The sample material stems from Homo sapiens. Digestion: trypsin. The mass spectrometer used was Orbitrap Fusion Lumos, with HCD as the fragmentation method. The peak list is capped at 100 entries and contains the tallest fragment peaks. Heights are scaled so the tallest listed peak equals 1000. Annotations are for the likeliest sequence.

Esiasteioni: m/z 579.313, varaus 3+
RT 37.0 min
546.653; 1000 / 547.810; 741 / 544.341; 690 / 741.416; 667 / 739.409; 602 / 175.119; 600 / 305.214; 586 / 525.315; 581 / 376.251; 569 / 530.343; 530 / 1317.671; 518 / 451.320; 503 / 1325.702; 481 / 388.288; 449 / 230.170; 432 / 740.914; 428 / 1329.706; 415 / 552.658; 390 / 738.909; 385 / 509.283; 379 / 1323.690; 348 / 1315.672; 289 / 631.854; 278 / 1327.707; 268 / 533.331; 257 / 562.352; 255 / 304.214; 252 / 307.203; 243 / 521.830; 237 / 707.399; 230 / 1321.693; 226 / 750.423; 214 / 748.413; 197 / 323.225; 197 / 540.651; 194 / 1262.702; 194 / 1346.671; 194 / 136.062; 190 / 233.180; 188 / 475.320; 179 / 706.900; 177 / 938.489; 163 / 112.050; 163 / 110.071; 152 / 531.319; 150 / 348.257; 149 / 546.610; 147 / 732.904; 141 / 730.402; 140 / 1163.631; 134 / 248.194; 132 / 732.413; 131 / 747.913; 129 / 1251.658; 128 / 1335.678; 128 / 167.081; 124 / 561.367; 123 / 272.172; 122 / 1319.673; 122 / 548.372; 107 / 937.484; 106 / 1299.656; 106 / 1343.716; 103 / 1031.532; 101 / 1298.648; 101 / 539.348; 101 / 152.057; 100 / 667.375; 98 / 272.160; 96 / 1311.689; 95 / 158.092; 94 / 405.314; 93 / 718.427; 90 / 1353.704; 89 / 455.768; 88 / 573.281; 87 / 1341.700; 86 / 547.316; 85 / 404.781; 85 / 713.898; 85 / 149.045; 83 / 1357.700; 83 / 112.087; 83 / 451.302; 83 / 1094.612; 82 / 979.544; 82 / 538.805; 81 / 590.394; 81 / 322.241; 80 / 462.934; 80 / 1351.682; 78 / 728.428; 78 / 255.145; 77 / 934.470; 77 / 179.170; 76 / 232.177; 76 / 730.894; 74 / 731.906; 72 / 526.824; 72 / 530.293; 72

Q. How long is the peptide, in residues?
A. Peptide length = 10 residues.

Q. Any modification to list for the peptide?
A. Yes, this peptide has a TMTpro tag on the N-terminus, phosphorylation on S3 and a TMTpro tag on K9.

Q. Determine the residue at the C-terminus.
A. Arginine, symbol R.

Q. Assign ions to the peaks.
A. 112.087: imm(R-NH3) | 158.092: y1-NH3 | 175.119: y1 | 304.214: y2++ | 305.214: intact tag | 348.257: a1 | 376.251: b1 | 455.768: y5++ | 475.320: b2 | 538.805: y7-H2O++ | 544.341: b3-H3PO4 | 546.653: precursor-H3PO4+++ | 547.810: y7++ | 590.394: y2-NH3 | 631.854: y9-H3PO4++ | 728.428: b5-H3PO4 | 979.544: y6-H2O | 1031.532: b8-H3PO4 | 1094.612: y7 | 1163.631: y8-H3PO4 | 1262.702: y9-H3PO4

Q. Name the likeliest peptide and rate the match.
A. (tmtpro)-AVS(ph)PSSSEK(tmtpro)R (0.85); else (tmtpro)-AVSPS(ph)SSEK(tmtpro)R (0.10)
These differ only in where the modification sits.